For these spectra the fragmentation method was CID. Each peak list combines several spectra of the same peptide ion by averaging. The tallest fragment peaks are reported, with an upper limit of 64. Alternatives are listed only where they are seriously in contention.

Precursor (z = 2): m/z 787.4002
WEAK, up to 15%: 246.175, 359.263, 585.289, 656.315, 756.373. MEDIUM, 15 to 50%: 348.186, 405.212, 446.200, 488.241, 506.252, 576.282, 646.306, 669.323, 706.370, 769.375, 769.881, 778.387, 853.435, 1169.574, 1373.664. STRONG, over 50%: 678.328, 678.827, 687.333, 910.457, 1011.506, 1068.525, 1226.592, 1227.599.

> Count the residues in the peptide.
The peptide has 15 residues.

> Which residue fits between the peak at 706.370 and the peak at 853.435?
A difference of 147.065 is observed; it matches phenylalanine (F), residue mass 147.068.

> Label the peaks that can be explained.
y2+ +VK = 246.18, y3+ +L = 359.26, y6+ +TDM = 706.37, y7+ +F = 853.44, y8+ +G = 910.46, y9+ +T = 1011.51, y10+ +G = 1068.53, y11+ +T = 1169.57, y11++ = 585.29, y12+ +G = 1226.59, y13+ +F = 1373.66, y13++ = 687.33, b3+ +SIF = 348.19, b4+ +G = 405.21, b5+ +T = 506.25, y11-H2O++ = 576.28, y13-H2O++ = 678.33, y13-NH3++ = 678.83, b5-H2O+ = 488.24, b7-H2O+ = 646.31, parent-H2O++ = 778.39, y12+ iso1 = 1227.60

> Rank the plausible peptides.
SIFGTGTGFTDMLVK (99%)

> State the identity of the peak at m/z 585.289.
At m/z 585.289: y11++, corresponding to the last 11 residues (TGTGFTDMLVK), charge 2+.

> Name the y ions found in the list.
y2, y3, y6, y7, y8, y9, y10, y11, y12 and y13.

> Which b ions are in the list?
b3, b4 and b5.